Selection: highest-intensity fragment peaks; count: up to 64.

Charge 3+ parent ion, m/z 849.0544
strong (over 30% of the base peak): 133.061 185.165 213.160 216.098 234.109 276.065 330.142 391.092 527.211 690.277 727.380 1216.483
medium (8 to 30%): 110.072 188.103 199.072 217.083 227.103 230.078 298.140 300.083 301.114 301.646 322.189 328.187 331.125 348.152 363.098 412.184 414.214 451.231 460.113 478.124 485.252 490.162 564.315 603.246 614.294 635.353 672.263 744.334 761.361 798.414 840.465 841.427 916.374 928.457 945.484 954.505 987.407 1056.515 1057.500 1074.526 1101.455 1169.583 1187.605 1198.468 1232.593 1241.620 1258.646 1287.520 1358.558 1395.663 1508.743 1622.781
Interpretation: IVDC[+57.0215]DSPEANDAALEALHYINTN (confidence 99%)
Elemental formula: C107H165N29O41S; Calculated monoisotopic mass: 2544.1438 Da; Precursor error: -1.0 ppm; Intensity explained: 80%; Backbone bonds with an ion: 16 of 22; Peptide ends: one end was not made by the enzyme; Stretches of unproven order: I1-V2, C4-D5, P7-E8, A16-L17, H18-I20
Peak annotations:
Imm-H	110.072
y1	133.061
a2	185.165
b2	213.160
y2-18	216.098
y2-17	217.083
PE internal	227.103
ND internal	230.078
y2	234.109
DC[+57.0215] internal	276.065
PEA internal	298.140
AND internal	301.114
ALH internal	322.189
b3	328.187
y3-18	330.142
y3-17	331.125
y3	348.152
C[+57.0215]DS internal	363.098
DC[+57.0215]D internal	391.092
PEAN internal	412.184
LHY internal	414.214
EALH internal	451.231
DC[+57.0215]DS internal	478.124
ALHY internal	485.252
VDC[+57.0215]D internal	490.162
PEAND internal	527.211
b5	603.246
b6-18	672.263
b6	690.277
y6-17	744.334
y6	761.361
b8	916.374
y8	945.484
b9	987.407
y9-18	1056.515
y9-17	1057.500
y9	1074.526
b10	1101.455
y10	1187.605
b11-18	1198.468
b11	1216.483
y11-17	1241.620
y11	1258.646
b12	1287.520
b13	1358.558

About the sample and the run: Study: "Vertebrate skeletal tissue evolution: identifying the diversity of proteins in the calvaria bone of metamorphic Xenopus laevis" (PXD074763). Sampled organism(s): Xenopus laevis. The study characterises the protein composition of calvaria (frontoparietal) bone from metamorphic Xenopus laevis tadpoles, to compare variation between sister proteins produced by gene duplication. Bone matrix proteins were extracted sequentially with guanidine (E1) and then EDTA (E2) and analysed by shotgun proteomics. Conditions of this sample: material: calvaria bone (frontoparietal); time: stage NF60 (metamorphic tadpole). The proteins were cleaved with trypsin. The instrument in this experiment was Q Exactive HF-X. Peaks come from MaxQuant's processed lists, in which most multiply charged fragments are given as 1+.